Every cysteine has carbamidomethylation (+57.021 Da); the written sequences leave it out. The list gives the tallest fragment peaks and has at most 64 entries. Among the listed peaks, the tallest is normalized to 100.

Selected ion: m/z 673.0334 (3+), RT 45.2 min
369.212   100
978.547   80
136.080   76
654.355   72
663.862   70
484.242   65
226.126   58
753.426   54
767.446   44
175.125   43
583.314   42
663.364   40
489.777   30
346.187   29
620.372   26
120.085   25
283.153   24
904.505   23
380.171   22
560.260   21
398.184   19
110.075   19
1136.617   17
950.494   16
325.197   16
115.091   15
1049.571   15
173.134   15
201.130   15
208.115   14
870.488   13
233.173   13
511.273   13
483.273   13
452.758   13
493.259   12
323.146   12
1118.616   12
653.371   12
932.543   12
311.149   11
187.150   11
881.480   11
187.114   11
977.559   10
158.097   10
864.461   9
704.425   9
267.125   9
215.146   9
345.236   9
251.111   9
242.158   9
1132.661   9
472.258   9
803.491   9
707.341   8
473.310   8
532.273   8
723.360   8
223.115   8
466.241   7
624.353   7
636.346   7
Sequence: RRRRQQSAPQVAVN[Deamidated]GHR [0.35]; else RRRRQQSAPQVAVNGHR picked at isotope +1 [0.20]
Precursor neutral mass: 2016.078 Da
Interpreted peaks, taking the likeliest candidate:
369.212   100 <unassigned>
978.547   80 <unassigned>
136.080   76 <unassigned>
654.355   72 <unassigned>
663.862   70 <unassigned>
484.242   65 <unassigned>
226.126   58 <unassigned>
753.426   54 <unassigned>
767.446   44 <b13++>
175.125   43 <unassigned>
583.314   42 <unassigned>
663.364   40 <unassigned>
489.777   30 <unassigned>
346.187   29 <unassigned>
620.372   26 <unassigned>
120.085   25 <unassigned>
283.153   24 <unassigned>
904.505   23 <unassigned>
380.171   22 <unassigned>
560.260   21 <unassigned>
398.184   19 <unassigned>
110.075   19 <unassigned>
1136.617   17 <unassigned>
950.494   16 <unassigned>
325.197   16 <unassigned>
115.091   15 <unassigned>
1049.571   15 <unassigned>
173.134   15 <unassigned>
201.130   15 <unassigned>
208.115   14 <unassigned>
870.488   13 <unassigned>
233.173   13 <unassigned>
511.273   13 <unassigned>
483.273   13 <unassigned>
452.758   13 <unassigned>
493.259   12 <unassigned>
323.146   12 <unassigned>
1118.616   12 <unassigned>
653.371   12 <unassigned>
932.543   12 <unassigned>
311.149   11 <unassigned>
187.150   11 <unassigned>
881.480   11 <unassigned>
187.114   11 <unassigned>
977.559   10 <unassigned>
158.097   10 <unassigned>
864.461   9 <unassigned>
704.425   9 <unassigned>
267.125   9 <unassigned>
215.146   9 <unassigned>
345.236   9 <unassigned>
251.111   9 <unassigned>
242.158   9 <unassigned>
1132.661   9 <unassigned>
472.258   9 <unassigned>
803.491   9 <unassigned>
707.341   8 <unassigned>
473.310   8 <unassigned>
532.273   8 <unassigned>
723.360   8 <unassigned>
223.115   8 <unassigned>
466.241   7 <unassigned>
624.353   7 <b10-NH3++>
636.346   7 <unassigned>

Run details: Sample from Homo sapiens. MS2 fragmentation method: HCD.